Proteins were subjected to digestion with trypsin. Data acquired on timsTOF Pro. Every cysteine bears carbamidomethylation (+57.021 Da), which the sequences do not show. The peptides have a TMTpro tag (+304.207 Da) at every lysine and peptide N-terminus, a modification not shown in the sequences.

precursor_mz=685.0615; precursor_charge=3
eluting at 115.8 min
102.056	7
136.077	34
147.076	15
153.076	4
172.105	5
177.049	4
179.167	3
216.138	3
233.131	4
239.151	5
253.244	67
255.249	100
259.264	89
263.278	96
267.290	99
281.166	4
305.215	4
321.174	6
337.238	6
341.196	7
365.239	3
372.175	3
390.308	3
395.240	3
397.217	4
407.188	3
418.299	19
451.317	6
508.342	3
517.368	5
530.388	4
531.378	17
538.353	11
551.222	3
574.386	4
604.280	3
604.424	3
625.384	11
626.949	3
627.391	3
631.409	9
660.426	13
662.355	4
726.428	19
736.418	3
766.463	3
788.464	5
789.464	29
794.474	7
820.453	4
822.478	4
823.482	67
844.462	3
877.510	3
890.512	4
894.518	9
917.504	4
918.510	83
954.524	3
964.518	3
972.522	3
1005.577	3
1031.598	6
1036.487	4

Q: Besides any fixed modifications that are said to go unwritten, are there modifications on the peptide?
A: No, nothing to report.

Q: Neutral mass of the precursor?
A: 2052.163 Da, found by subtracting 1.00728 from the m/z and multiplying the difference by 3.

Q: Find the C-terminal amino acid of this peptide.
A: The residue is lysine (K).

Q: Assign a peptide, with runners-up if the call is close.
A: LLEEEIQAPTSSK
Estimated confidence: very strong
Could also be: n/a

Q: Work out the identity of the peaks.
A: {"451.317": "y1", "538.353": "y2", "625.384": "y3", "726.428": "y4", "823.482": "y5", "894.518": "y6", "418.299": "b1", "531.378": "b2", "660.426": "b3", "789.464": "b4", "918.510": "b5", "1031.598": "b6", "877.510": "y6-NH3", "390.308": "a1", "890.512": "a5", "372.175": "int LEE", "102.056": "imm. E", "305.215": "intact tag"}

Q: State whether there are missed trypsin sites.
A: Zero missed sites.